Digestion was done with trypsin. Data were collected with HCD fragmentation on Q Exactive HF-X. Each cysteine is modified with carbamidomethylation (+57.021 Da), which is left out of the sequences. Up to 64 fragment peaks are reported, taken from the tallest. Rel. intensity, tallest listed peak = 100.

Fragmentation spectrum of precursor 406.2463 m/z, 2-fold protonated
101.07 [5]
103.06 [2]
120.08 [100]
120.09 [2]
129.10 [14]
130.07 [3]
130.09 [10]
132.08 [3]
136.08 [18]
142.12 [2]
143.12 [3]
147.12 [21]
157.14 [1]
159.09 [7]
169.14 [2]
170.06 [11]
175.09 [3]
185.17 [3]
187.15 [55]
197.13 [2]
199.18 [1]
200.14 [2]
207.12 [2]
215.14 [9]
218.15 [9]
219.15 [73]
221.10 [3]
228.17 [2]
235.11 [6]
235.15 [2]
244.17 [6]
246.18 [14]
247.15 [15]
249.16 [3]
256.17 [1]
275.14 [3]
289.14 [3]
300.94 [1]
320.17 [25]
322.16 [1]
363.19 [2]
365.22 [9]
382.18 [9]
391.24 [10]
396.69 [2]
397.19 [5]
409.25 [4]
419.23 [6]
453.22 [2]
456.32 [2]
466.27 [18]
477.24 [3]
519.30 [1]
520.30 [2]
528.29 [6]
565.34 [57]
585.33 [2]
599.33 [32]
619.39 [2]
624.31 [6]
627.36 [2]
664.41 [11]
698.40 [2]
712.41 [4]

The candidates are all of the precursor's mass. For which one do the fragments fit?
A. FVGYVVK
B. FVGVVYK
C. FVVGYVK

C, peptide FVVGYVK. Matched b and y ions by option: 5 for A, 5 for B and 7 for C.

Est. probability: 0.99
Labelled peaks:
y1 +K 147.12
y2 +V 246.18
y3 +Y 409.25
y4 +G 466.27
y5 +V 565.34
y6 +V 664.41
b2 +FV 247.15
y1-H2O 129.10
y1-NH3 130.09
y2-H2O 228.17
y3-H2O 391.24
a2 219.15
int. GY 221.10
int. VVG 256.17
int. VGY 320.17
int. VVGY 419.23
immonium F 120.08
immonium Y 136.08
Likely interfering peptide: TLAYFAK, charge 2, m/z 407.24; its peaks: b2 215.14, y2 218.15, y3 365.22, y4 528.29, y5 599.33, y6 712.41